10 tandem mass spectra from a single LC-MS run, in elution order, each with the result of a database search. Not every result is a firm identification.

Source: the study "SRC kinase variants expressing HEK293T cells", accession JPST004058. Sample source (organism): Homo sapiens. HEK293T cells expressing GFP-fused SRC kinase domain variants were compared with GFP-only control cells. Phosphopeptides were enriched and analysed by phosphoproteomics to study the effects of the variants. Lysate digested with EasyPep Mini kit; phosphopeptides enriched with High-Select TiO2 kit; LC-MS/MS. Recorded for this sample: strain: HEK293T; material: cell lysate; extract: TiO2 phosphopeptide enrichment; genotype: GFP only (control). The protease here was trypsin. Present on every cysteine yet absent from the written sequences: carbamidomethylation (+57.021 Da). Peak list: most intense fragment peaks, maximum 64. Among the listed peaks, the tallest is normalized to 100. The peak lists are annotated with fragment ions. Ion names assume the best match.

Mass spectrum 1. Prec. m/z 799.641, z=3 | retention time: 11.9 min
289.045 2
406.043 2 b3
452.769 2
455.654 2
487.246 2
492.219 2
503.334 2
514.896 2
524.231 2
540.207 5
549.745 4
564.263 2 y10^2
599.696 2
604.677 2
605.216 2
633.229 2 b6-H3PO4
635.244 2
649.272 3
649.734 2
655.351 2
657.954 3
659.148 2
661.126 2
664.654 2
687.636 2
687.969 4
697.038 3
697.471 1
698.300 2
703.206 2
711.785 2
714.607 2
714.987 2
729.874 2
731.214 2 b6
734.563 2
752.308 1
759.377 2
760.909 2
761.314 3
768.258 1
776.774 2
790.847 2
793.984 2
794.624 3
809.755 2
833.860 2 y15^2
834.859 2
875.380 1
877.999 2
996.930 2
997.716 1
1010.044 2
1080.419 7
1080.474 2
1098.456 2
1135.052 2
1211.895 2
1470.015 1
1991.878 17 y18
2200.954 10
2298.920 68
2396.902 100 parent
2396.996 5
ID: S(ph)AS(ph)PEVSEGHENQHGQESEAK (0.60)

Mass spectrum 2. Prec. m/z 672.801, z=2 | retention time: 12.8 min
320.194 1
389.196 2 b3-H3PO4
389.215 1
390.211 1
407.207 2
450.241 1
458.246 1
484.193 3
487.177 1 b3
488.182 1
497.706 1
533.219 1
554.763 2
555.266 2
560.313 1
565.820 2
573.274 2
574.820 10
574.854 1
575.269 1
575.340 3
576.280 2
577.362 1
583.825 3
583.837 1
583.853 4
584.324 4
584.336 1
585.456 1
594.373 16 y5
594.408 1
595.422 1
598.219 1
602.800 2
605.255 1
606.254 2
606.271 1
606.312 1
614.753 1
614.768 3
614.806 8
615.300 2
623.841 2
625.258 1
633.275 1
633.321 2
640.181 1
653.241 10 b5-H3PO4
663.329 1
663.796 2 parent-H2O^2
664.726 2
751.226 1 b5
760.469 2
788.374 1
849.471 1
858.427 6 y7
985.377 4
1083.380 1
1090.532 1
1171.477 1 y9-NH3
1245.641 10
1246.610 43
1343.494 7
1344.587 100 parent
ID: RYS(ph)PS(ph)PPPKR (0.55) or RY(ph)SPS(ph)PPPKR (0.05)
The peaks do not settle the modification site.

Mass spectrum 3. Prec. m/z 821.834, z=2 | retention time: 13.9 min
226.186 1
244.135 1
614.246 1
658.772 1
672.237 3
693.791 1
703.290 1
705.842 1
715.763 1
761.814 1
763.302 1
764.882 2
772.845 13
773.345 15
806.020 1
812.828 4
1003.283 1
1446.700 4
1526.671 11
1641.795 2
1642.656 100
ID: no confident match

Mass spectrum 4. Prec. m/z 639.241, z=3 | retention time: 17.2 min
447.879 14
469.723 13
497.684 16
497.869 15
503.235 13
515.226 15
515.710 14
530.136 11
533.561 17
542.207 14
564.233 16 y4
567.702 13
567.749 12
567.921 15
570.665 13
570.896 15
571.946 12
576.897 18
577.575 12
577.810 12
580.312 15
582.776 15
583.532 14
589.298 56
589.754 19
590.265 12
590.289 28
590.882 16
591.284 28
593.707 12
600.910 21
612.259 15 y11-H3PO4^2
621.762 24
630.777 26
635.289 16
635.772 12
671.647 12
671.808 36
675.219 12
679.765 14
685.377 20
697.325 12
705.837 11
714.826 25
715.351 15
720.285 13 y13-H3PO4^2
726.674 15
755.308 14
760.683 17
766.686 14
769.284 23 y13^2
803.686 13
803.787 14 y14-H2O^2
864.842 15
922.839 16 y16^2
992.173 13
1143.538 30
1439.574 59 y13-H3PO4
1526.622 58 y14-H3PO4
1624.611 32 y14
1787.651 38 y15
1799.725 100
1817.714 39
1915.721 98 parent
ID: AGYSTDESSSSS(ph)LHAT(ph)R (0.20) or AGYSTDESSSS(ph)SLHAT(ph)R (0.10) or AGYSTDES(ph)SSSSLHAT(ph)R (0.10) or AGYSTDESSS(ph)SSLHAT(ph)R (0.10)
The peaks do not settle the modification site.

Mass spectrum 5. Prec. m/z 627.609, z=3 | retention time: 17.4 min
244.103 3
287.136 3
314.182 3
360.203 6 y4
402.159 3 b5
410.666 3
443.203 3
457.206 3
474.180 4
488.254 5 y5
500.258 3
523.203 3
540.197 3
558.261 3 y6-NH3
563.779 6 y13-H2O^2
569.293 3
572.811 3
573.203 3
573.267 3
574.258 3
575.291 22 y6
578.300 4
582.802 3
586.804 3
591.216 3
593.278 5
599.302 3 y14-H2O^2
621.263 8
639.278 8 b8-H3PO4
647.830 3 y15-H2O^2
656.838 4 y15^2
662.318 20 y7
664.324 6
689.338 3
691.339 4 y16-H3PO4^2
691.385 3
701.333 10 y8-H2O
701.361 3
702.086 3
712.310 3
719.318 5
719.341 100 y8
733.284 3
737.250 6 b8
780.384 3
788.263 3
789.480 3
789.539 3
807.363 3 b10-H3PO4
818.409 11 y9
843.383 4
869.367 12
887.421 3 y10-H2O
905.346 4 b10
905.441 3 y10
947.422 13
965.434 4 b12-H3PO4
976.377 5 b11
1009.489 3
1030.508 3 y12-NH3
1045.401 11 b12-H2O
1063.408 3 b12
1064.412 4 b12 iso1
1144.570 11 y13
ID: GDAASS(ph)PAPAASVGSSQGGAR (0.98)

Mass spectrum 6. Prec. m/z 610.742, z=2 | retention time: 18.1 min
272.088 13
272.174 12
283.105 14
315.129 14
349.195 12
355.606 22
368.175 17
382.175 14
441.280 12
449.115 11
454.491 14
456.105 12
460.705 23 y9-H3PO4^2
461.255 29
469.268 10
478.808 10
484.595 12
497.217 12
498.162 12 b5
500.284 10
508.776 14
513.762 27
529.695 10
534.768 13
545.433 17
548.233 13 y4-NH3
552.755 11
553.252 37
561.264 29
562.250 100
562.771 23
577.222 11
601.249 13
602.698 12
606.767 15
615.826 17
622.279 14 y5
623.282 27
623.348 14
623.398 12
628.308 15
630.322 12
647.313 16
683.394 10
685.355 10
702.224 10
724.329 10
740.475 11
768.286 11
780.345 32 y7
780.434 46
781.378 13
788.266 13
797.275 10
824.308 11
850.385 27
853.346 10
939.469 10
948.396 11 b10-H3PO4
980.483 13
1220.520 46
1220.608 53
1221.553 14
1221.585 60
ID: TTS(ph)AGTGGM(ox)WR (0.65) or TT(ph)SAGTGGM(ox)WR (0.15) or T(ph)TSAGTGGM(ox)WR (0.10)
The peaks do not settle the modification site.

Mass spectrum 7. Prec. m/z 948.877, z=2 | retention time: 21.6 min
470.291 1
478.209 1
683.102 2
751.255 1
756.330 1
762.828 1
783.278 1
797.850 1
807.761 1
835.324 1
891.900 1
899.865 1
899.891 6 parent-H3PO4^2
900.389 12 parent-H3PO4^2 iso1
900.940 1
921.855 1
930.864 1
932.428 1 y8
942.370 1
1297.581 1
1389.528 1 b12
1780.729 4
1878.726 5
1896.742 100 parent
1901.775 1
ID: DLTHS(ph)DSESSLHMSDR (0.25) or DLTHSDS(ph)ESSLHMSDR (0.15) or DLT(ph)HSDSESSLHMSDR (0.10)
The peaks do not settle the modification site.

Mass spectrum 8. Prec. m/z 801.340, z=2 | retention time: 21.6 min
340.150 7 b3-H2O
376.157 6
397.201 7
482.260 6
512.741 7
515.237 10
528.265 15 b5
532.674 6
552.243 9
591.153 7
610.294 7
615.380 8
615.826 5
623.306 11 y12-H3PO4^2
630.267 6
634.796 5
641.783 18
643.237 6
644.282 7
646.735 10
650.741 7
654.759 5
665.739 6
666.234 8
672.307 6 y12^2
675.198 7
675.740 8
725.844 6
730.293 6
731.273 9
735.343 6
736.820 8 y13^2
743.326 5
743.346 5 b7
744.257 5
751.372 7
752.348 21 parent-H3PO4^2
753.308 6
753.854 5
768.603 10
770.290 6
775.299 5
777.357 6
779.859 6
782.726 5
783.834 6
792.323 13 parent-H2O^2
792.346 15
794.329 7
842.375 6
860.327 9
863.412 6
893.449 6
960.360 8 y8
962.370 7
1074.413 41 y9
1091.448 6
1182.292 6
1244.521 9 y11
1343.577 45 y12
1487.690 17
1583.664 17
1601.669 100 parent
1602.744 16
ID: EEVGINTETS(ph)SAER (0.35) or EEVGINTETSS(ph)AER (0.25) or EEVGINTET(ph)SSAER (0.20) or EEVGINT(ph)ETSSAER (0.05)
The peaks do not settle the modification site.

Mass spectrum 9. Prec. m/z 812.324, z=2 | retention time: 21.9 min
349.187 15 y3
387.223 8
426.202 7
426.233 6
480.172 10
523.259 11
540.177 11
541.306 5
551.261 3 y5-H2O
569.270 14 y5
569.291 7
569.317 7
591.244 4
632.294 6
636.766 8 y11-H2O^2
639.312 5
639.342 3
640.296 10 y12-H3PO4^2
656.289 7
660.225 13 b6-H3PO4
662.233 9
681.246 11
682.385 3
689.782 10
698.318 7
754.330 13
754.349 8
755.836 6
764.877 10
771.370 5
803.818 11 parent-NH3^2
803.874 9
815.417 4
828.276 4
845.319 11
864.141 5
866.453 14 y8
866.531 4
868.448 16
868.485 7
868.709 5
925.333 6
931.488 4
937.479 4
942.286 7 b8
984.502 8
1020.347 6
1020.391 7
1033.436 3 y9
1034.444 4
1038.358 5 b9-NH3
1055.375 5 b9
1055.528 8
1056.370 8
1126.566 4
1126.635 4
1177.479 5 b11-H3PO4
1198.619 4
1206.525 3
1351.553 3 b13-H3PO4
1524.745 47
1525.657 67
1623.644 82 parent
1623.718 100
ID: MDSEQS(ph)PSIGYSSR (0.98)

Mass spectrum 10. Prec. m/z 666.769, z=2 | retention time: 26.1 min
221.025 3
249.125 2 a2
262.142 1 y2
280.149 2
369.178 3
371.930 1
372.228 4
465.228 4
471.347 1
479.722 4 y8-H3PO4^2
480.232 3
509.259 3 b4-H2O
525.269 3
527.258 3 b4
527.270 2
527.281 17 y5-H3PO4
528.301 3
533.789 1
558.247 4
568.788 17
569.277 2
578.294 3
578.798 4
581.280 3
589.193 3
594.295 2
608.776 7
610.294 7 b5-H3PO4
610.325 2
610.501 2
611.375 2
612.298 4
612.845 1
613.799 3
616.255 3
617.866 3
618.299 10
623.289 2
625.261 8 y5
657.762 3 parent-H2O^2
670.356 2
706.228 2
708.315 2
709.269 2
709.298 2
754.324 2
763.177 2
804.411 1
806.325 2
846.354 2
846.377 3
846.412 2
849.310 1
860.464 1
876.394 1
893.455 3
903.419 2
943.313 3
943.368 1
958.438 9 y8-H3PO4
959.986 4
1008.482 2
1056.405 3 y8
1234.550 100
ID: FEIHT(ph)PVS(ph)DK (0.90)